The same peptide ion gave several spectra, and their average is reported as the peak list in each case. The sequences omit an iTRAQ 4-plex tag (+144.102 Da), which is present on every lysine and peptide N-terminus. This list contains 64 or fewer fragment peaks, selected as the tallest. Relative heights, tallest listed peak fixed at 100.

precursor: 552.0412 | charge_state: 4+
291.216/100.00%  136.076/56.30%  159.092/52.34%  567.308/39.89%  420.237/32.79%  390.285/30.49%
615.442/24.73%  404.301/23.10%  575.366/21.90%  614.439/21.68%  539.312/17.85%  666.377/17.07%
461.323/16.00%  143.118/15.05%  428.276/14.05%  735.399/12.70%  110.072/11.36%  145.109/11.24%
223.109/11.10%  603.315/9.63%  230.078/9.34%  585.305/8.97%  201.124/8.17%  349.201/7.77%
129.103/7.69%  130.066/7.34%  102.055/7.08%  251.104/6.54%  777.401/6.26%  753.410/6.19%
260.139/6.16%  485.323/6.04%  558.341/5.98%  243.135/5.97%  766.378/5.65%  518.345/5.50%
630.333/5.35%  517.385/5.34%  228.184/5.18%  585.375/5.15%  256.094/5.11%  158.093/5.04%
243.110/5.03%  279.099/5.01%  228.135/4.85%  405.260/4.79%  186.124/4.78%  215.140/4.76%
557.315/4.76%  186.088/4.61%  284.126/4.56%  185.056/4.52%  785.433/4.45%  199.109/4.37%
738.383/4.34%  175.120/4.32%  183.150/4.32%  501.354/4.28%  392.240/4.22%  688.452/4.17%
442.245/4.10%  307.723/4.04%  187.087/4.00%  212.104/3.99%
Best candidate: GFAFVSYDNVDSAINAVK
Reliability: secure, 99%
Mods: only the fixed ones; Theoretical neutral mass: 2204.1357 Da; Explained intensity: 55%
Identified fragments:
y1+ 291.22
immonium Y 136.08
b4+ 567.31
b3+ 420.24
y2+ 390.29
y4+ 575.37
a4+ 539.31
b5+ 666.38
y3+ 461.32
b6-H2O+ 735.40
cleaved tag 145.11
int SY-CO 223.11
int DN 230.08
b2+ 349.20
int SY 251.10
b6+ 753.41
y4-NH3+ 558.34
int NA-CO 158.09
int YD 279.10
int IN 228.14
int NA 186.09
a3+ 392.24
y5+ 688.45

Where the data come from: The sample analysed here came from Plasmodium falciparum. Frag. method: HCD.